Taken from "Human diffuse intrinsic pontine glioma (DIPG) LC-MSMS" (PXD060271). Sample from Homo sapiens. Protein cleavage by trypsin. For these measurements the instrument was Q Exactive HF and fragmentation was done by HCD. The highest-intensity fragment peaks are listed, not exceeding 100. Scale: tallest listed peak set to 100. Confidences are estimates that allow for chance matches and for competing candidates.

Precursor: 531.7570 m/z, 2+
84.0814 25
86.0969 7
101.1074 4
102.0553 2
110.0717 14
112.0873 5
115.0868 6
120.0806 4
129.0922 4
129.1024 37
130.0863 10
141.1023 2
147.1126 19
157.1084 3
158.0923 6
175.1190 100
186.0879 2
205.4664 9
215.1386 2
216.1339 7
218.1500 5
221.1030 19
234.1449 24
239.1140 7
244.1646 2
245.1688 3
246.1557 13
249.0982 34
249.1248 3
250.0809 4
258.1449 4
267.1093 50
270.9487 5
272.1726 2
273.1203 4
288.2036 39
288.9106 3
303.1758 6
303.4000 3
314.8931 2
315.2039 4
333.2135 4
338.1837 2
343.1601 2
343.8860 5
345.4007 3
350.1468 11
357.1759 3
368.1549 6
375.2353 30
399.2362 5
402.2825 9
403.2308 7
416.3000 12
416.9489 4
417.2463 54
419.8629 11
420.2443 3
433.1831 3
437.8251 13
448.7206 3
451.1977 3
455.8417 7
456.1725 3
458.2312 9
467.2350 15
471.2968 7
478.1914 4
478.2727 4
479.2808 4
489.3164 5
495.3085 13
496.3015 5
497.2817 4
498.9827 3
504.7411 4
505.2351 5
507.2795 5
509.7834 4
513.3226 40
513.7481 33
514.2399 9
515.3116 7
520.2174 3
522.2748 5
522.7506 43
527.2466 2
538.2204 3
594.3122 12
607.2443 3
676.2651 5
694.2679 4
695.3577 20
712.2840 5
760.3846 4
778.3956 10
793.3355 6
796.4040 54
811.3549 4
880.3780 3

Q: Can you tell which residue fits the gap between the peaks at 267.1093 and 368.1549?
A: Gap 101.0456: threonine (T), residue mass 101.0477.

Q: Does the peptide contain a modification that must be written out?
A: None to report.

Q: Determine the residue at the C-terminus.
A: Lysine, symbol K.

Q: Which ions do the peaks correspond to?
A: 147.1126 y1; 234.1449 y2; 333.2135 y3; 420.2443 y4; 507.2795 y5; 594.3122 y6; 695.3577 y7; 796.4040 y8; 467.2350 y9^2+; 267.1093 b2; 368.1549 b3; 129.1024 y1-18; 130.0863 y1-17; 216.1339 y2-18; 315.2039 y3-18; 778.3956 y8-18; 458.2312 y9-18^2+; 249.0982 b2-18; 350.1468 b3-18; 451.1977 b4-18; 538.2204 b5-18; 712.2840 b7-18; 811.3549 b8-18; 102.0553 a1; 239.1140 a2; 522.7506 parent-18^2+; 84.0814 K-17 immonium; 101.1074 K immonium; 110.0717 H immonium

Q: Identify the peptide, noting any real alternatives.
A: EHTTSSSVSK
Certainty: confident, 99%

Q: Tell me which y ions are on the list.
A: y1, y2, y3, y4, y5, y6, y7, y8 and y9.

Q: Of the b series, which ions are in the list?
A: b2 and b3.

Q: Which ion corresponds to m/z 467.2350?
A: m/z 467.2350 represents y9^2+, namely the last 9 residues (HTTSSSVSK), charge 2+.

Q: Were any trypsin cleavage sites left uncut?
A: No, none.